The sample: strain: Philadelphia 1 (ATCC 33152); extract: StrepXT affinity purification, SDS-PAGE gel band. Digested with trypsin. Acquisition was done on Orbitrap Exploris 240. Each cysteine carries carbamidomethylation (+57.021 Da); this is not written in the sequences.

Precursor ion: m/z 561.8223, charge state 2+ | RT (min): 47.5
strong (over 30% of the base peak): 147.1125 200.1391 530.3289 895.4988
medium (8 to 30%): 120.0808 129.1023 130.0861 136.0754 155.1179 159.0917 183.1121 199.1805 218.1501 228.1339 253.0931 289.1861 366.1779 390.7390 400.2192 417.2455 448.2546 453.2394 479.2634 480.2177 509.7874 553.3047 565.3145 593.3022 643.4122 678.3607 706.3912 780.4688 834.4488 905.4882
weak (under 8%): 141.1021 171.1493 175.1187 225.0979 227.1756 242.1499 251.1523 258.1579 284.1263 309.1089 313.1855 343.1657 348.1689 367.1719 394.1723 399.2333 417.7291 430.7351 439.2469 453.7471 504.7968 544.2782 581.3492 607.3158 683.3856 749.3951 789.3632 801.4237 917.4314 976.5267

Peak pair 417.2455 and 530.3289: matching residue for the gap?
The peaks are 113.0834 apart, matching leucine or isoleucine (L/I) with residue mass 113.0841.

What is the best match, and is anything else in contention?
NIDHIIQAAK
Match probability: 0.90

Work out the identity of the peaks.
200.14: a2
895.50: y8
147.11: y1
530.33: y5
643.41: y6
129.10: y1-H2O
780.47: y7
706.39: b6
390.74: y7 2+
480.22: b4
593.30: b5
218.15: y2
289.19: y3
130.09: y1-NH3
417.25: y4
553.30: precursor-NH3 2+
448.25: y8 2+
905.49: b8
199.18: internal II-CO
366.18: internal IDH
253.09: internal DH
228.13: b2
834.45: b7
400.22: y4-NH3
453.24: b8 2+
479.26: internal IDHI
251.15: internal HI
225.10: internal DH-CO
504.80: y9 2+
227.18: internal II
417.73: b7 2+
439.25: y8-H2O 2+
313.19: internal IQA
242.15: internal IQ
399.23: y4-H2O
976.53: b9
343.17: b3

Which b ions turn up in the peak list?
b2, b3, b4, b5, b6, b7, b8 and b9.